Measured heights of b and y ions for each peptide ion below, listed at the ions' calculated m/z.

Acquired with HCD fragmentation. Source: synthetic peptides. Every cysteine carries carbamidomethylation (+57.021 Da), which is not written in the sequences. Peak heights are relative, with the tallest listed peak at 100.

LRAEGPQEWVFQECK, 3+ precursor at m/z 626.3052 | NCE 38
147.113 (16) <y1+>
270.192 (9) <b2+>
307.143 (69) <y2+>
312.677 (7) <b6++>
341.230 (4) <b3+>
356.160 (2) <y5++>
376.706 (6) <b7++>
436.186 (26) <y3+>
441.227 (7) <b8++>
470.272 (34) <b4+>
527.294 (100) <b5+>
534.267 (6) <b9++>
564.245 (21) <y4+>
583.801 (2) <b10++>
624.346 (7) <b6+>
711.313 (77) <y5+>
752.405 (41) <b7+>
810.381 (35) <y6+>
881.448 (93) <b8+>
996.461 (13) <y7+>
1067.527 (16) <b9+>
1125.503 (2) <y8+>
1166.595 (2) <b10+>

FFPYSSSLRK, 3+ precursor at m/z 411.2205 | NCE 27
147.113 (3) <y1+>
295.144 (9) <b2+>
339.201 (2) <y6++>
416.298 (2) <y3+>
420.732 (9) <y7++>
469.259 (100) <y8++>
503.330 (4) <y4+>
542.793 (7) <y9++>
590.362 (12) <y5+>
677.394 (63) <y6+>
840.457 (32) <y7+>

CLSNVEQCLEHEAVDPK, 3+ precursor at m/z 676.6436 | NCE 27
147.113 (8) <y1+>
244.166 (100) <y2+>
274.122 (22) <b2+>
359.193 (2) <y3+>
361.154 (8) <b3+>
475.197 (3) <b4+>
574.265 (7) <b5+>
658.341 (5) <y6+>
663.311 (3) <y11++>
703.308 (2) <b6+>
727.833 (11) <y12++>
777.367 (7) <y13++>
785.835 (2) <b13++>
795.400 (4) <y7+>
834.388 (6) <y14++>
877.904 (37) <y15++>
892.883 (7) <b15++>
924.442 (3) <y8+>
934.446 (3) <y16++>
1037.526 (2) <y9+>
1197.557 (2) <y10+>

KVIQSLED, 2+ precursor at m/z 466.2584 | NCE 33
134.045 (100) <y1+>
228.171 (7) <b2+>
235.160 (5) <b4++>
263.087 (16) <y2+>
278.676 (4) <b5++>
341.255 (20) <b3+>
376.171 (2) <y3+>
469.313 (13) <b4+>
556.345 (48) <b5+>
669.429 (22) <b6+>
798.472 (9) <b7+>

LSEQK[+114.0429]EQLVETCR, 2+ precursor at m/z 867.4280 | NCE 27
175.119 (8) <y1+>
330.166 (6) <b3+>
335.150 (14) <y2+>
436.197 (48) <y3+>
458.225 (15) <b4+>
565.240 (100) <y4+>
638.819 (12) <y9++>
664.308 (74) <y5+>
700.362 (29) <b5+>
702.849 (15) <y10++>
767.370 (25) <y11++>
777.392 (56) <y6+>
810.886 (46) <y12++>
829.405 (17) <b6+>
905.451 (57) <y7+>
957.464 (18) <b7+>
1034.494 (98) <y8+>
1070.548 (16) <b8+>
1169.616 (27) <b9+>
1276.631 (45) <y9+>
1298.659 (10) <b10+>
1404.690 (12) <y10+>
1533.733 (7) <y11+>

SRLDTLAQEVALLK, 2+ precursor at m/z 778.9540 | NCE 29
147.113 (48) <y1+>
244.140 (3) <b2+>
260.197 (51) <y2+>
357.224 (2) <b3+>
373.281 (26) <y3+>
379.214 (7) <b7++>
443.243 (14) <b8++>
444.318 (28) <y4+>
472.251 (32) <b4+>
507.764 (87) <b9++>
543.386 (16) <y5+>
557.299 (62) <b10++>
573.299 (6) <b5+>
592.817 (58) <b11++>
649.359 (12) <b12++>
672.429 (3) <y6+>
686.383 (11) <b6+>
757.420 (25) <b7+>
800.488 (4) <y7+>
871.525 (7) <y8+>
885.479 (24) <b8+>
984.609 (2) <y9+>
1014.521 (72) <b9+>
1085.656 (22) <y10+>
1113.590 (29) <b10+>
1184.627 (100) <b11+>
1200.683 (6) <y11+>
1297.711 (92) <b12+>
1313.767 (8) <y12+>
1410.795 (52) <b13+>

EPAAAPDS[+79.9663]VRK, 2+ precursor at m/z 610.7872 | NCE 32
147.113 (3) <y1+>
227.103 (5) <b2+>
298.140 (5) <b3+>
303.214 (6) <y2+>
369.177 (9) <b4+>
391.184 (23) <y6++>
402.282 (13) <y3+>
426.702 (11) <y7++>
440.214 (13) <b5+>
546.266 (6) <y10++>
569.281 (12) <y4+>
781.360 (100) <y6+>
852.398 (32) <y7+>
923.435 (11) <y8+>
994.472 (17) <y9+>

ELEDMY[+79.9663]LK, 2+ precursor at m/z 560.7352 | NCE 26
147.113 (18) <y1+>
243.134 (17) <b2+>
260.197 (29) <y2+>
317.637 (2) <y4++>
439.672 (11) <y6++>
496.214 (7) <y7++>
503.227 (54) <y3+>
634.267 (43) <y4+>
749.294 (100) <y5+>
878.337 (61) <y6+>
991.421 (2) <y7+>

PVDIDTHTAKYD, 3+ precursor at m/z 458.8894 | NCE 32
134.045 (41) <y1+>
197.128 (80) <b2+>
297.108 (99) <y2+>
312.155 (100) <b3+>
367.677 (37) <y6++>
418.201 (69) <y7++>
425.203 (20) <y3+>
440.214 (16) <b8++>
475.714 (26) <y8++>
496.240 (31) <y4+>
532.256 (43) <y9++>
540.266 (51) <b5+>
589.770 (86) <y10++>
597.288 (77) <y5+>
639.304 (31) <y11++>
835.394 (29) <y7+>
950.421 (51) <y8+>

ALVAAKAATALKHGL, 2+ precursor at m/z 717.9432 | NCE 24
185.128 (13) <b2+>
284.197 (23) <b3+>
326.182 (100) <y3+>
355.234 (19) <b4+>
426.271 (26) <b5+>
454.277 (20) <y4+>
505.311 (6) <y10++>
540.830 (9) <y11++>
554.366 (8) <b6+>
567.361 (10) <y5+>
576.348 (23) <y12++>
623.885 (52) <b13++>
625.403 (27) <b7+>
625.883 (29) <y13++>
638.398 (12) <y6+>
652.396 (44) <b14++>
696.440 (19) <b8+>
739.446 (24) <y7+>
797.488 (10) <b9+>
810.483 (30) <y8+>
868.525 (12) <b10+>
881.520 (49) <y9+>
981.609 (24) <b11+>
1009.615 (26) <y10+>
1080.652 (13) <y11+>
1109.704 (51) <b12+>
1151.690 (11) <y12+>

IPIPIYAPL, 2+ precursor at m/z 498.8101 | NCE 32
132.102 (2) <y1+>
211.144 (24) <b2+>
229.155 (100) <y2+>
300.192 (4) <y3+>
324.228 (6) <b3+>
421.281 (8) <b4+>
534.365 (7) <b5+>
697.428 (9) <b6+>
768.465 (13) <b7+>